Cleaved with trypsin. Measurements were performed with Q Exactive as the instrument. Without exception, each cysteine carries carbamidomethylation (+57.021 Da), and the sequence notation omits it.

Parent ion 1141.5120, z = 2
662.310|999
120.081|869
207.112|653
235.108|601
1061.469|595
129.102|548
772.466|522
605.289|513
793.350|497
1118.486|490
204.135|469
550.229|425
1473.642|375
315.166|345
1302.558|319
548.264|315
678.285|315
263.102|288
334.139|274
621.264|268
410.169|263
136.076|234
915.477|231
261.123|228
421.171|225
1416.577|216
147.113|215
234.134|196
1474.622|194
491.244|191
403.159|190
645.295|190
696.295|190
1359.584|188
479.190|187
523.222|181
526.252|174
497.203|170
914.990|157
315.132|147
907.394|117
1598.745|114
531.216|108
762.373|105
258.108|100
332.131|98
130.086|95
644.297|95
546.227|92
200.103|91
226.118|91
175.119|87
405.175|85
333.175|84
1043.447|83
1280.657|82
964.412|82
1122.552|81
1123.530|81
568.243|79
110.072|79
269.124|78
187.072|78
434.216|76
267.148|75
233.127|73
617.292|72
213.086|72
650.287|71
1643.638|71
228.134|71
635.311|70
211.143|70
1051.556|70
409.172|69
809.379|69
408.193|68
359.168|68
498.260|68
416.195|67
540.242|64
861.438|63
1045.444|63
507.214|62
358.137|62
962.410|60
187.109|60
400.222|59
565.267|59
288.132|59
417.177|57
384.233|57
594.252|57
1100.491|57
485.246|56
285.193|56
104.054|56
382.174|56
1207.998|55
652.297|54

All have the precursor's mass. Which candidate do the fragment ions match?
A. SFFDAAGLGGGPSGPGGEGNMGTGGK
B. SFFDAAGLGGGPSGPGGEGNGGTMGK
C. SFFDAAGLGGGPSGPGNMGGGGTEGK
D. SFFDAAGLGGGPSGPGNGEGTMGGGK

Option C, SFFDAAGLGGGPSGPGNMGGGGTEGK.

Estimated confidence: very high, 99%
Annotated peaks:
| m/z | ion |
|---|---|
| 104.054 | immonium M |
| 120.081 | immonium F |
| 129.102 | y1-H2O |
| 130.086 | y1-NH3 |
| 147.113 | y1 |
| 187.072 | internal-DA |
| 187.109 | y2-NH3 |
| 200.103 | internal-AAG |
| 204.135 | y2 |
| 207.112 | a2 |
| 228.134 | internal-GLG |
| 235.108 | b2 |
| 258.108 | internal-DAA |
| 263.102 | internal-FD |
| 269.124 | internal-PGN |
| 315.132 | internal-DAAG |
| 315.166 | y3-H2O |
| 333.175 | y3 |
| 334.139 | internal-FDA |
| 382.174 | b3 |
| 405.175 | internal-FDAA |
| 410.169 | internal-FFD |
| 434.216 | y4 |
| 479.190 | b4-H2O |
| 491.244 | y5 |
| 497.203 | b4 |
| 540.242 | a5 |
| 548.264 | y6 |
| 550.229 | b5-H2O |
| 568.243 | b5 |
| 594.252 | y14-H2O++ |
| 605.289 | y7 |
| 621.264 | b6-H2O |
| 644.297 | y8-H2O |
| 645.295 | y8-NH3 |
| 662.310 | y8 |
| 678.285 | b7-H2O |
| 696.295 | b7 |
| 793.350 | y9 |
| 809.379 | b8 |
| 907.394 | y10 |
| 964.412 | y11 |
| 1043.447 | y12-H2O |
| 1061.469 | y12 |
| 1100.491 | y13-H2O |
| 1118.486 | y13 |
| 1302.558 | y15 |
| 1359.584 | y16 |
| 1473.642 | y18 |